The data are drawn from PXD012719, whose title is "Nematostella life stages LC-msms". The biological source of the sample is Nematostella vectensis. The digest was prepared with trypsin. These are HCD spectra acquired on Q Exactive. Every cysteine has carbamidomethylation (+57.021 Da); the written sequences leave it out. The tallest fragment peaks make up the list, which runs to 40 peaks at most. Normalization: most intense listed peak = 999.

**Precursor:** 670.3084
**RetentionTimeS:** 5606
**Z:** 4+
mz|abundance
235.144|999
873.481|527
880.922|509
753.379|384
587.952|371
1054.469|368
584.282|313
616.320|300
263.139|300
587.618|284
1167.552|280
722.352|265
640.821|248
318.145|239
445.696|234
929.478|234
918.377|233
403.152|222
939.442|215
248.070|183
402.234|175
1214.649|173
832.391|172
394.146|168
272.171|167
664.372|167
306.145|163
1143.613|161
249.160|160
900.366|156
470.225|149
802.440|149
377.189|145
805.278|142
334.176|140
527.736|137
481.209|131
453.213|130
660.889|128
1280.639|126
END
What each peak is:
y2 +PR	272.17
y5 +GTW	616.32
y6 +H	753.38
y6^2	377.19
y8 +AD	939.44
y8^2	470.23
y9 +D	1054.47
y9^2	527.74
y10 +L	1167.55
y10^2	584.28
y11 +L	1280.64
y11^2	640.82
y12^2 +Y	722.35
y14^2 +GY	832.39
y15^2 +P	880.92
y15^3	587.62
b2 +SC	248.07
b7^2	403.15
b8 +L	918.38
b7-18^2	394.15
b8-18	900.37
internal PGY	318.15
internal PGYY	481.21
y15^3 iso1	587.95
Suggested sequence: SCM(ox)ATHTLPGYYLLDADHGTWPR
Posterior probability: 0.99
Alternatives: none
Mods: oxidation on M3
Error: -0.3 ppm
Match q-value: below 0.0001
Taxon: Nematostella vectensis
Measured neutral mass: 2677.204 Da